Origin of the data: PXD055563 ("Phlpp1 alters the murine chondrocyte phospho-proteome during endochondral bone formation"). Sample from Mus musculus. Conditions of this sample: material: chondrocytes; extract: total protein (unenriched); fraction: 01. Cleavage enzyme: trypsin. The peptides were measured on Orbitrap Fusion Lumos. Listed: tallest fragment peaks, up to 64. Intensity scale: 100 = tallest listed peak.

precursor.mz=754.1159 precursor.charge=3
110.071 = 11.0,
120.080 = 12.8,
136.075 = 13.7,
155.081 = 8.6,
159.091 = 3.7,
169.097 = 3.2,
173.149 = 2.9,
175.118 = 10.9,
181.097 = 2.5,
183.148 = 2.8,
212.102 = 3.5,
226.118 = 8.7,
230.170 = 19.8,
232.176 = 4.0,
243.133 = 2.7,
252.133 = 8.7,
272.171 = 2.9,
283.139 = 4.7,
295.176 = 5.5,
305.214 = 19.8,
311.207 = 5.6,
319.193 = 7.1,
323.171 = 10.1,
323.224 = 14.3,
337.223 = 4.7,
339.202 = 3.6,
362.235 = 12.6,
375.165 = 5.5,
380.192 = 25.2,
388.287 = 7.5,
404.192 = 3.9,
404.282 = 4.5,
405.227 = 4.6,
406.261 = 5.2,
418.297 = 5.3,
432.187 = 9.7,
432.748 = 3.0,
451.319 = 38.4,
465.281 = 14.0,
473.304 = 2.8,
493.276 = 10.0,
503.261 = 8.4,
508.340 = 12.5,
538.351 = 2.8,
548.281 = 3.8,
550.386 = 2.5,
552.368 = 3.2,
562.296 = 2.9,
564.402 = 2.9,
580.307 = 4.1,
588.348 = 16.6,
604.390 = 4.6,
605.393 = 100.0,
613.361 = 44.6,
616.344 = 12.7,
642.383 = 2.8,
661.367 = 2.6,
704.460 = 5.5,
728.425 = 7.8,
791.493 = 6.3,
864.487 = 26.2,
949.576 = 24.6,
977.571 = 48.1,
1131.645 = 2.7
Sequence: [TMTpro]-GPPGPPGIPGPAGISVPGK[TMTpro] - high
Modified residues: a TMTpro tag on the N-terminus and a TMTpro tag on K19
Elemental formula: C92[13C]14H172N22[15N]4O27
Precursor mass error: +1.0 ppm
Explained intensity: 62%
Cleavages seen: 10 of 18
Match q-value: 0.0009
Protein's organism: Mus musculus
Residues whose order the peaks leave open: P2-G4, P5-G7, P9-G10, P11-I14
Fragment ions:
155.081,internal PG
169.097,internal PA
226.118,internal GPA
252.133,internal PPG
283.139,internal GPAG
305.214,intact tag
323.171,internal PGPA
339.202,internal PAGI
362.235,b1
380.192,internal PGPAG
451.319,y1
493.276,internal PGPAGI
503.261,internal PPGPPG
508.340,y2
605.393,y3
613.361,b4
642.383,y11 2+
704.460,y4
791.493,y5
864.487,b7
949.576,a8
977.571,b8
1131.645,b10